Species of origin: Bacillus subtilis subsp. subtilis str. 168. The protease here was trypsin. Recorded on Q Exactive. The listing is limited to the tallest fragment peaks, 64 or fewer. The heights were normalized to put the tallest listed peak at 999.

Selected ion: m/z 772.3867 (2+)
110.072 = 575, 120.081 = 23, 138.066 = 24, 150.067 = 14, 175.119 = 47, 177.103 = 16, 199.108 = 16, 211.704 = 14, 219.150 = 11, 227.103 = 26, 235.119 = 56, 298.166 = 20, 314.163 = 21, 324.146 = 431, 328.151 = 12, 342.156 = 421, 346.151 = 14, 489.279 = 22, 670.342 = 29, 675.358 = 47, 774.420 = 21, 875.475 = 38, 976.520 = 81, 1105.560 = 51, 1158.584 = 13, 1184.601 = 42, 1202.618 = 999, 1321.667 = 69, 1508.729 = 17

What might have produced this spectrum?
GFHPETTVWSQVR (prob. 99%)

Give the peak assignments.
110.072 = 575 imm(H), 120.081 = 23 imm(F), 138.066 = 24 ?, 150.067 = 14 ?, 175.119 = 47 y(1), 177.103 = 16 a(2), 199.108 = 16 int PE-CO, 211.704 = 14 ?, 219.150 = 11 ?, 227.103 = 26 int PE, 235.119 = 56 int HP, 298.166 = 20 ?, 314.163 = 21 a(3), 324.146 = 431 b(3)-H2O, 328.151 = 12 int PET, 342.156 = 421 b(3), 346.151 = 14 ?, 489.279 = 22 y(4), 670.342 = 29 y(11)++, 675.358 = 47 y(5), 774.420 = 21 y(6), 875.475 = 38 y(7), 976.520 = 81 y(8), 1105.560 = 51 y(9), 1158.584 = 13 ?, 1184.601 = 42 y(10)-H2O, 1202.618 = 999 y(10), 1321.667 = 69 y(11)-H2O, 1508.729 = 17 ?

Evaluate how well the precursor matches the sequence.
Expected m/z 772.3862; deviation +0.6 ppm.

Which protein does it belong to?
Uncharacterized protein YgxA (ygxA, Q04385), residues 168 to 180.